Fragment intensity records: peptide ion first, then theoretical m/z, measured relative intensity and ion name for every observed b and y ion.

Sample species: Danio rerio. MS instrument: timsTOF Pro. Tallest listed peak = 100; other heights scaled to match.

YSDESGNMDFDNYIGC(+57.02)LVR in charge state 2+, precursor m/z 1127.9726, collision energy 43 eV
1371.64:33 y11
1256.61:30 y10
1146.40:7 b10
1109.54:16 y9
999.34:26 b9
994.51:52 y8
884.31:24 b8
880.47:14 y7
753.27:20 b7
717.41:8 y6
639.23:38 b6
604.32:100 y5
582.20:20 b5
547.30:9 y4
495.17:16 b4
387.27:53 y3
366.13:35 b3
274.19:38 y2

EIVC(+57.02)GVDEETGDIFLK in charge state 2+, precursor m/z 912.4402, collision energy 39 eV
1564.68:24 b14
1322.65:15 y12
1304.53:13 b12
1265.63:24 y11
1166.56:78 y10
1132.48:11 b10
1051.53:13 y9
1031.44:51 b9
922.49:73 y8
902.39:25 b8
793.45:28 y7
773.35:32 b7
692.40:11 y6
658.32:67 b6
635.38:29 y5
559.25:71 b5
520.35:47 y4
502.23:33 b4
407.27:80 y3
342.20:86 b3
260.20:100 y2
243.13:68 b2

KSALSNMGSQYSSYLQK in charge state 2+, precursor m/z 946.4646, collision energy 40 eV
1254.58:14 b12
1103.54:24 y9
888.45:26 y7
732.37:44 b7
725.38:60 y6
638.35:100 y5
601.33:60 b6
551.32:38 y4
487.29:33 b5
400.26:74 b4
388.26:47 y3
287.17:17 b3
275.17:28 y2

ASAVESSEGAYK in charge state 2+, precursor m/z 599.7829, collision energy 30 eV
1127.52:41 y11
1040.49:31 y10
969.45:20 y9
889.39:18 b10
870.38:74 y8
818.35:7 b9
741.34:100 y7
654.31:20 y6
567.28:32 y5
458.22:17 b5
438.23:35 y4
381.21:7 y3
329.18:31 b4
310.18:7 y2
230.11:13 b3

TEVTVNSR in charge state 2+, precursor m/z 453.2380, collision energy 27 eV
804.42:36 y7
675.38:64 y6
576.31:100 y5
475.26:66 y4
376.19:53 y3
330.17:28 b3
231.10:24 b2

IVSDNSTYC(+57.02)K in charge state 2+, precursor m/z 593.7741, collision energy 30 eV
1073.46:88 y9
974.39:80 y8
887.36:73 y7
658.29:22 y5
571.25:39 y4
470.21:86 y3
307.14:100 y2
300.19:59 b3

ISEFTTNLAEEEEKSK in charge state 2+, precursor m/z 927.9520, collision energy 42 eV
1525.74:40 y13
1378.67:10 y12
1277.62:9 y11
1176.57:10 y10
1106.54:21 b10
1062.53:55 y9
977.49:26 b9
949.45:40 y8
906.46:51 b8
878.41:21 y7
793.37:78 b7
749.37:46 y6
679.33:68 b6
620.32:42 y5
578.28:30 b5
491.28:56 y4
477.23:44 b4
362.24:100 y3
330.17:37 b3
234.14:92 y2
201.12:10 b2

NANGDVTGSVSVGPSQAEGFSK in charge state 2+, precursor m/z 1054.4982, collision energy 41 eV
1537.75:20 y16
1436.70:20 y15
1193.58:17 y12
1158.54:35 b13
1106.55:19 y11
1101.52:41 b12
1007.48:52 y10
1002.45:35 b11
950.46:50 y9
915.42:67 b10
853.41:20 y8
816.35:80 b9
766.37:39 y7
729.32:37 b8
672.29:56 b7
638.31:19 y6
571.25:83 b6
567.28:56 y5
472.18:91 b5
438.23:74 y4
381.21:43 y3
357.15:85 b4
300.13:100 b3
234.14:17 y2
186.09:37 b2